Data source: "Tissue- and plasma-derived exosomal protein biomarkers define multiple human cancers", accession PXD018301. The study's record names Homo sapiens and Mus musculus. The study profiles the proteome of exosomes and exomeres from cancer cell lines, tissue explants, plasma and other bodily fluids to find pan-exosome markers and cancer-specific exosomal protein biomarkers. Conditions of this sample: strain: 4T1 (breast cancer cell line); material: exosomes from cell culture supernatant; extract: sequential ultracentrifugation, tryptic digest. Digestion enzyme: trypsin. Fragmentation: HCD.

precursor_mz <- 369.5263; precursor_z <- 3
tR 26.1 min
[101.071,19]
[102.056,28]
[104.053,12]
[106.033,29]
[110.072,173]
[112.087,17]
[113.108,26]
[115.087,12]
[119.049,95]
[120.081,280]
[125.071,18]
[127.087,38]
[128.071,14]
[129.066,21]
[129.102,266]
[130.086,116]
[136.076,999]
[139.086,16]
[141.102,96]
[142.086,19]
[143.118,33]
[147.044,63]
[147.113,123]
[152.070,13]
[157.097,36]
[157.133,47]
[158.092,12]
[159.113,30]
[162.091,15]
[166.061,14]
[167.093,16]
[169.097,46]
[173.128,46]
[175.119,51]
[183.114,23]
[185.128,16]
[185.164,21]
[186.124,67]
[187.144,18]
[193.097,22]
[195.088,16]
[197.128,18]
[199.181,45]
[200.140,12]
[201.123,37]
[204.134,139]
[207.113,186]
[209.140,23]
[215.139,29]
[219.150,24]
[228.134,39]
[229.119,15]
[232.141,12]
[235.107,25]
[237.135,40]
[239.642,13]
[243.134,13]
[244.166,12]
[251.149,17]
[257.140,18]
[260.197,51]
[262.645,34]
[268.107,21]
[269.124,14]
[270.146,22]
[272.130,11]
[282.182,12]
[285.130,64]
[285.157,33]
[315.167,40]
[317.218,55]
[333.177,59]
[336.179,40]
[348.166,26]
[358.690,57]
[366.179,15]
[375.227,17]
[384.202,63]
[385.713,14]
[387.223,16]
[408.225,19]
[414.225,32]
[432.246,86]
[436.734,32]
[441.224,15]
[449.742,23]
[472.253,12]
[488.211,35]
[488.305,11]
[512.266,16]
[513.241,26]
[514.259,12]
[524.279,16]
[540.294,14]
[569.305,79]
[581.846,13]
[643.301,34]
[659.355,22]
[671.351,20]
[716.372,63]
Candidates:
  YAGVFHVE[+57.0215]K	0.75
Precursor neutral mass: 1105.557 Da
Matched peaks:
101.071 int(AG-CO)
110.072 immonium H
120.081 immonium F
129.066 int(AG)
129.102 y1-H2O
130.086 y1-NH3
136.076 immonium Y
147.113 y1
157.097 int(GV)
167.093 y2++
207.113 a2
209.140 int(HV-CO)
228.134 int(AGV)
235.107 b2
237.135 int(HV)
285.157 y4++
315.167 y2-H2O
333.177 y2
358.690 y5++
384.202 int(VFH)
408.225 y6++
432.246 y3
436.734 y7++
441.224 int(GVFH)
472.253 y8++
569.305 y4
716.372 y5